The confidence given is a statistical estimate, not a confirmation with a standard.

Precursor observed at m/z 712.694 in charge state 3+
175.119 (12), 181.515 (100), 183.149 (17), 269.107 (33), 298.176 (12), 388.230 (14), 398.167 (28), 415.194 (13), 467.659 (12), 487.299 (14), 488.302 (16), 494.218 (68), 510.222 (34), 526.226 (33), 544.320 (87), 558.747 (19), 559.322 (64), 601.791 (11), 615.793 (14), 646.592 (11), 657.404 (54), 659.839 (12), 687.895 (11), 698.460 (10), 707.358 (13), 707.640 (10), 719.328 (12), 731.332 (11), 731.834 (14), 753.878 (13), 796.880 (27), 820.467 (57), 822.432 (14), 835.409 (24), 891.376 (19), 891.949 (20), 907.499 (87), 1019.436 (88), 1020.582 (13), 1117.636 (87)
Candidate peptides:
1) HMPGAPGAGDQPLSYLGVNVR, 99%
Monoisotopic mass: 2135.0582 Da
Intensity explained: 73%
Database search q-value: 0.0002
Protein's organism: Chlamydomonas reinhardtii
Labelled peaks:
175.119 12 y1
181.515 100 ?
183.149 17 ?
269.107 33 b2
298.176 12 internal-PLS
388.230 14 y3
398.167 28 internal-GDQP
415.194 13 ?
467.659 12 ?
487.299 14 y4
488.302 16 ?
494.218 68 b5
510.222 34 b11^2
526.226 33 internal-PGAGDQ
544.320 87 y5
558.747 19 b12^2
559.322 64 y10^2
601.791 11 ?
615.793 14 ?
646.592 11 ?
657.404 54 y6
659.839 12 ?
687.895 11 ?
698.460 10 ?
707.358 13 ?
707.640 10 ?
719.328 12 b8
731.332 11 b15-H2O^2
731.834 14 b15-H2O^2 isotope
753.878 13 ?
796.880 27 b16^2
820.467 57 y7
822.432 14 ?
835.409 24 ?
891.376 19 b10
891.949 20 ?
907.499 87 y8
1019.436 88 b11
1020.582 13 y9
1117.636 87 y10

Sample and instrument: Source organism: Chlamydomonas reinhardtii. Recorded for this sample: strain: CC-4422 (dhc1b-3, mt+); genotype: dhc1b-3 temperature-sensitive dynein-2 heavy chain mutant; material: cilia; treatment: 34 °C for 10 hours, in situ DSSO cross-linking; medium: Tris-acetate-phosphate (TAP); extract: DSSO cross-linked peptides, size exclusion chromatography fraction; fraction: SEC C4. Digestion enzyme: trypsin. Instrument | Orbitrap Eclipse.